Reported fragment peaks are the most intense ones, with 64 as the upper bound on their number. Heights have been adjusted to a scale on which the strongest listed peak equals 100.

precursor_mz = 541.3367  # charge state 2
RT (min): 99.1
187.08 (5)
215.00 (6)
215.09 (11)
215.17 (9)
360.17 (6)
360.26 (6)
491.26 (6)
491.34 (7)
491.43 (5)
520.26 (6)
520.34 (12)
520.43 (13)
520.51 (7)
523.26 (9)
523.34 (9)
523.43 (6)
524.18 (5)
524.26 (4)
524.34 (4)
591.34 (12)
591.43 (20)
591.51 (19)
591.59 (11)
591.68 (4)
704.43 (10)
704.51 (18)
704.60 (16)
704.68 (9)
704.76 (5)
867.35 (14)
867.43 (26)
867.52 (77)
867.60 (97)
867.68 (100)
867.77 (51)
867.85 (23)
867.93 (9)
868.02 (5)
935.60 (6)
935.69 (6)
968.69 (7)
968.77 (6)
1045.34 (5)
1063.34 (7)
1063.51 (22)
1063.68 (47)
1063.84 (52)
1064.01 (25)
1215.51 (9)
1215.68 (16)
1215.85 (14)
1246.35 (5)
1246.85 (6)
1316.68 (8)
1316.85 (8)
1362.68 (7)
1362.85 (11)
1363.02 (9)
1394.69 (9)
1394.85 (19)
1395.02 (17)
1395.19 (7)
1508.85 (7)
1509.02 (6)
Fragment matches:
* 187.08 = a2
* 215.09 = b2
* 360.26 = b3-H2O
* 491.34 = b4
* 520.43 = y4
* 591.43 = y5
* 704.51 = y6
* 867.68 = y7
* 935.60 = b8
* 968.69 = y8
Best match: LTYLAFIIK (90%)
Chemical formula: C55H88N10O12
Calculated mass: 1080.6583 Da
Mass error: +0.5 ppm
Share of listed intensity explained: 19%
Source protein: Dihydrolipoamide acetyltransferase component of pyruvate dehydrogenase complex (pdhC, A0AAE2JT52)
Location: 255-263
Observed mass: 1080.659 Da
Order not fixed by the main ion series: F6-I8

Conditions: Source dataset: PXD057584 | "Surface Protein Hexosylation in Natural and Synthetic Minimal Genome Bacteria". The study's record names Mycoplasmoides genitalium G37 and Mycoplasma mycoides subsp. capri str. GM12. Recorded for this sample: strain: JCVI-Syn3A; material: membrane-enriched cell fraction; genotype: synthetic minimal genome; medium: SP4 medium with 3 mg/mL maltose; time: stationary phase; extract: trypsin/Lys-C digest, C18 cleanup. Peptides were produced with trypsin as the protease. Instrument = LTQ Orbitrap Velos Pro. The fragment scans are low resolution (about ±0.5 m/z).